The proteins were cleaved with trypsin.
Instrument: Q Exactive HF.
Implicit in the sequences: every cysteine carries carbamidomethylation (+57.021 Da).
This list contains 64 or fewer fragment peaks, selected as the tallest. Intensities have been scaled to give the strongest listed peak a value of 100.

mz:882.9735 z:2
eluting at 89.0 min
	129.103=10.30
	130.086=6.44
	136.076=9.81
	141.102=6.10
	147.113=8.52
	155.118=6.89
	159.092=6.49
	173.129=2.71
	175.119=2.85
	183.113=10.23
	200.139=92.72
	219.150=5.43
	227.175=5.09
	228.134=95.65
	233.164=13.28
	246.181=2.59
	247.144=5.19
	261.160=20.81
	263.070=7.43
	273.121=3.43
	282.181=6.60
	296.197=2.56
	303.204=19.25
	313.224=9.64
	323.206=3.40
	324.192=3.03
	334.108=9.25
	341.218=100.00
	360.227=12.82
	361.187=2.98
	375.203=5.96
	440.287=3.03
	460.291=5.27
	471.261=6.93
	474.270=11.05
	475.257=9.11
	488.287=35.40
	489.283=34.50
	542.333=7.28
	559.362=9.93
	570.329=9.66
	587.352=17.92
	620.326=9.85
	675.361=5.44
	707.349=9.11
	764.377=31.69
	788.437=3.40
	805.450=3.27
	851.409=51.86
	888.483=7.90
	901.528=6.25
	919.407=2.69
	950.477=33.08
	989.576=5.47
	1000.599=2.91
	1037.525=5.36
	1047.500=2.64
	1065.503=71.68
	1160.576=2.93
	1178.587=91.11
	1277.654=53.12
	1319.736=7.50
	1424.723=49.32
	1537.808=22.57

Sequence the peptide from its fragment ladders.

Taking the precursor at m/z 882.9735 with its charge of 2+, we get a neutral mass of 1763.932 Da.

y series, reading in from the C-terminus, initial value water plus a proton (19.018):
y1 147.113: +128.095 = K
y2 246.181: +99.068 = V
y3 303.204: +57.023 = G
y4 489.283: +186.079 = W
y5 620.326: +131.043 = M
y6 707.349: +87.023 = S
y7 764.377: +57.028 = G
y8 851.409: +87.032 = S
y9 950.477: +99.068 = V
y10 1065.503: +115.026 = D
y11 1178.587: +113.084 = L/I
y12 1277.654: +99.067 = V
y13 1424.723: +147.069 = F
y14 1537.808: +113.085 = L/I
From the final y ion to the whole peptide (MH+): 227.13 = tentatively A + R, or L/I + N, or Q + V, order unknown

b ions in order from the N-terminus, measured from a proton (1.007):
b2 228.134: +227.127 = tentatively A + R, or L/I + N, or Q + V, order unknown
b3 341.218: +113.084 = L/I
b4 488.287: +147.069 = F
b5 587.352: +99.065 = V

Result: [gap 227.127]LFVLDVSGSMWGVK, incomplete where a mass is shown. I and L are not distinguished.

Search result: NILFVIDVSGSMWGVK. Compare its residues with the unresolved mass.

227.127 = NI (calculated 227.127)
Calculated mass 1763.928 Da; observed 1763.932 Da.

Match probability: 99%
What each peak is:
147.113,y1
246.181,y2
303.204,y3
489.283,y4
620.326,y5
707.349,y6
764.377,y7
851.409,y8
950.477,y9
1065.503,y10
1178.587,y11
1277.654,y12
1424.723,y13
1537.808,y14
228.134,b2
341.218,b3
488.287,b4
587.352,b5
129.103,y1-H2O
130.086,y1-NH3
1047.500,y10-H2O
1160.576,y11-H2O
323.206,b3-H2O
324.192,b3-NH3
471.261,b4-NH3
570.329,b5-NH3
200.139,a2
313.224,a3
460.291,a4
559.362,a5
219.150,FV-CO internal
227.175,IL internal
233.164,LF-CO internal
247.144,FV internal
261.160,LF internal
360.227,LFV internal
475.257,FVID internal
159.092,Imm-W